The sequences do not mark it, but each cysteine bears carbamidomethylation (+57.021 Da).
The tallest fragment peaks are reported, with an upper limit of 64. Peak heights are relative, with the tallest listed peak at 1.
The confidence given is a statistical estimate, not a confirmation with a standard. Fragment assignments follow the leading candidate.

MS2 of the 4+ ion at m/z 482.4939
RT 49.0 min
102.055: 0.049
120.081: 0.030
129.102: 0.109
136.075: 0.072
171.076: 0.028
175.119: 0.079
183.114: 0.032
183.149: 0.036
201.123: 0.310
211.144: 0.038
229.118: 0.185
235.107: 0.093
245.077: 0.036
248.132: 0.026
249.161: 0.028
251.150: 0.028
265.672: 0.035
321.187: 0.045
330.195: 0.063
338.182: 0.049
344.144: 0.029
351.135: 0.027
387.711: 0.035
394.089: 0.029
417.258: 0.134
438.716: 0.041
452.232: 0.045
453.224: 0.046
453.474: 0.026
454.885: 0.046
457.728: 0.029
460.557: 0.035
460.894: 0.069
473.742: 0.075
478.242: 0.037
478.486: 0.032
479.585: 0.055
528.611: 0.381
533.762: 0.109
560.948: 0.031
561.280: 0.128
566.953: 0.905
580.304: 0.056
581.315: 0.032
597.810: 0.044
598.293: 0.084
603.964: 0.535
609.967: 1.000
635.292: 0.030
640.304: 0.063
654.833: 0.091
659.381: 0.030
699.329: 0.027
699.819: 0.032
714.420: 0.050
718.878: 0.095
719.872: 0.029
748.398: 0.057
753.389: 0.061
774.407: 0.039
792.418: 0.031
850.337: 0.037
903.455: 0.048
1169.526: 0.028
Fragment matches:
y1 +R: 175.119
y3 +NK: 417.258
y4^2 +I: 265.672
y5 +E: 659.381
y5^2: 330.195
y6 +D: 774.407
y6^2: 387.711
y7 +E: 903.455
y7^2: 452.232
y8^2 +Y: 533.762
y9^2 +K: 597.810
y10^2 +N: 654.833
y11^2 +K: 718.878
y11^3: 479.585
y12^2 +F: 792.418
y12^3: 528.611
y13^3 +D: 566.953
y14^3 +E: 609.967
y14^4: 457.728
b2 +VE: 229.118
b3 +D: 344.144
y5-H2O^2: 321.187
a2: 201.123
parent-NH3^4: 478.242
internal ED: 245.077
imm(E): 102.055
imm(F): 120.081
imm(Y): 136.075
Assignment: VEDFKNKYEDEINKR [very high]
Calculated mass: 1925.9483 Da
Explained intensity: 65%
Measured neutral mass: 1925.946 Da

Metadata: The sample comes from Homo sapiens. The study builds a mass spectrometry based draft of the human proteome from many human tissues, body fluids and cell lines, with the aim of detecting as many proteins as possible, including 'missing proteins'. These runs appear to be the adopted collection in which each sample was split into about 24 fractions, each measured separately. Note that fragmentation was by HCD.